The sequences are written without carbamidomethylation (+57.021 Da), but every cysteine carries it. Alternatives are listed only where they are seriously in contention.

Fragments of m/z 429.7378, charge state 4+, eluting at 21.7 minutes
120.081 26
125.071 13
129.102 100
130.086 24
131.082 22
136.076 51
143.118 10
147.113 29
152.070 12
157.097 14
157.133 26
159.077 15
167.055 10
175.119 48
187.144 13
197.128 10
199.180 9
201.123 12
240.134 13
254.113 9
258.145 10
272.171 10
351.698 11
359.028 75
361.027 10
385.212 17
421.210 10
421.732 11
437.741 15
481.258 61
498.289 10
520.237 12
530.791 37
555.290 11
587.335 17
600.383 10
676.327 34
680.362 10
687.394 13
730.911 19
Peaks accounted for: 131.082 (a(2)), 159.077 (b(2)), 175.119 (y(1)), 351.698 (y(5)^2), 437.741 (y(7)^2), 481.258 (y(8)^2), 498.289 (internal PSSLL), 530.791 (y(9)^2), 587.335 (y(10)^2), 687.394 (y(12)^2), 730.911 (y(13)^2)
Matches:
  GTPSSLLVSTAPHHRR	very high
Mods: none
Elemental formula: C73H122N26O22
Calculated mass: 1714.9227 Da
Precursor error: -0.4 ppm
Matched intensity: 31%
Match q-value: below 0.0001
From protein: Myotubularin-related protein 5 (SBF1, O95248)
Residues: 1693-1708
Species: Homo sapiens
Precursor neutral mass: 1714.922 Da

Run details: The study covers Homo sapiens and Mus musculus. Proteins were digested with trypsin. MS instrument: Q Exactive | fragmentation: HCD.